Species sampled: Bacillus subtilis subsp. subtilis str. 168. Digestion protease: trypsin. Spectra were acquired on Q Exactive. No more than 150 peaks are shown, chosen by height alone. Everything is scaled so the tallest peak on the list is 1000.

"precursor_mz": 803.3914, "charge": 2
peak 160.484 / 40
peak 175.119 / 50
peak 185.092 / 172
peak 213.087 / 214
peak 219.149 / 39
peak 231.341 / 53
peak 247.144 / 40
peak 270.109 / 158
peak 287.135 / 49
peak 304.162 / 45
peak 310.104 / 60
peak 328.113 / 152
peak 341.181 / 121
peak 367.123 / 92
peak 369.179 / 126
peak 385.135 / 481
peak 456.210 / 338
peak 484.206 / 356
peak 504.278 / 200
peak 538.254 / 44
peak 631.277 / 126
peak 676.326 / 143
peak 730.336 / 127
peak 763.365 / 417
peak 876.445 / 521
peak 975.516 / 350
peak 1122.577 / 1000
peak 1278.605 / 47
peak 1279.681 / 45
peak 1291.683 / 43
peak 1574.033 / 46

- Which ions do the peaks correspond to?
  175.12 -> y1 +R; 304.16 -> y2 +E; 504.28 -> y4 +SL; 676.33 -> y6 +GD; 763.37 -> y7 +S; 876.45 -> y8 +L; 975.52 -> y9 +V; 1122.58 -> y10 +F; 213.09 -> b2 +DP; 328.11 -> b3 +D; 385.14 -> b4 +G; 484.21 -> b5 +V; 631.28 -> b6 +F; 730.34 -> b7 +V; 287.14 -> y2-NH3; 310.10 -> b3-H2O; 367.12 -> b4-H2O; 185.09 -> a2; 456.21 -> a5; 219.15 -> VF-CO internal; 247.14 -> VF internal; 270.11 -> PDG internal; 369.18 -> PDGV internal

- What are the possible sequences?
  DPDGVFVLSGDSLER
Conf.: 0.99

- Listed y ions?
  y1, y2, y4, y6, y7, y8, y9 and y10.